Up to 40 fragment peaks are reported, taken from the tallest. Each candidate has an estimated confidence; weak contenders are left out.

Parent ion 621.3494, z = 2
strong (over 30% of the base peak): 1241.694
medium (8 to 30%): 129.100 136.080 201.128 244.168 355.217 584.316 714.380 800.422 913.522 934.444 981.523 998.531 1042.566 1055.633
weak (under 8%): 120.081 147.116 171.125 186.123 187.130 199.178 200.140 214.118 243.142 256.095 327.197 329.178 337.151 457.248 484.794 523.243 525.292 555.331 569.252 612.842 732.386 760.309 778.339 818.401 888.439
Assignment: AKELLQWEPK (very likely)
Chemical formula: C58H92N14O16
Error: +2.2 ppm
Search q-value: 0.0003
Source protein: UDP-glucuronate decarboxylase (E5676_scaffold98G003340, A0A5D3C3D8)
Position in protein: 313-322
Species: Cucumis melo
Residues the ladder does not order: A1-K2, L5-E8, P9-K10
Annotated peaks: 1241.694 = precursor; 1042.566 = y8; 913.522 = y7; 998.531 = b8; 800.422 = y6; 981.523 = b8-NH3; 244.168 = y2; 200.140 = b2; 612.842 = precursor-NH3++; 329.178 = b3

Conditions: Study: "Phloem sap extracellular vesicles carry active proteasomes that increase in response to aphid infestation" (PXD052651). Sample from Cucumis melo var. momordica. The study characterises the proteome of extracellular vesicles isolated from melon phloem sap and asks how it changes in response to aphid infestation. Vesicle samples from aphid-infested and non-infested plants were analysed; each run holds two pooled samples, with two runs per condition. The sample: material: phloem sap extracellular vesicles. The enzyme used for digestion was trypsin. The peptides were measured on TripleTOF 5600.